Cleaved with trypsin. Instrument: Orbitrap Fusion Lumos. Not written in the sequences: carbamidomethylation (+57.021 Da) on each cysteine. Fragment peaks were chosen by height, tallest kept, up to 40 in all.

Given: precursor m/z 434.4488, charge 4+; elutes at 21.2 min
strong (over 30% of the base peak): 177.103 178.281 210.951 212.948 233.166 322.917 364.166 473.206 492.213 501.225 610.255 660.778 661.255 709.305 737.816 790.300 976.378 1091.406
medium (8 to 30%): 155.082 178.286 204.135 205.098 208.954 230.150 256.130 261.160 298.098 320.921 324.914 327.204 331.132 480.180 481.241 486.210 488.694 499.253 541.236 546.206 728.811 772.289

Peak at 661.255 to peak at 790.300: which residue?
The match is glutamate (E): gap 129.045, residue mass 129.043.

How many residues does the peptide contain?
Peptide length = 14 residues.

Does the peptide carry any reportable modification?
Negative.

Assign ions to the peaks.
y2 +GK at 204.135; y3 +C at 364.166; y4 +H at 501.225; y5 +C at 661.255; y5++ at 331.132; y6 +E at 790.300; y7 +W at 976.378; y7++ at 488.694; y8 +D at 1091.406; y8++ at 546.206; y9++ +K at 610.255; y10++ +T at 660.778; y11++ +P at 709.305; y11+++ at 473.206; y12++ +G at 737.816; y12+++ at 492.213; y13+++ +F at 541.236; b2 +IF at 261.160; y6-H2O at 772.289; y7-NH3++ at 480.180; y12-H2O++ at 728.811; a2 at 233.166; internal GP at 155.082; internal FG-CO at 177.103; internal FG at 205.098; internal TK at 230.150; internal GPT at 256.130; internal CH at 298.098; internal PTK at 327.204

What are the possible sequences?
{"IFGPTKDWECHCGK": "99%"}

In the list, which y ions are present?
y2, y3, y4, y5, y6, y7, y8, y9, y10, y11, y12 and y13.

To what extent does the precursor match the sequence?
Error in ppm: +0.4 (calculated m/z 434.4486).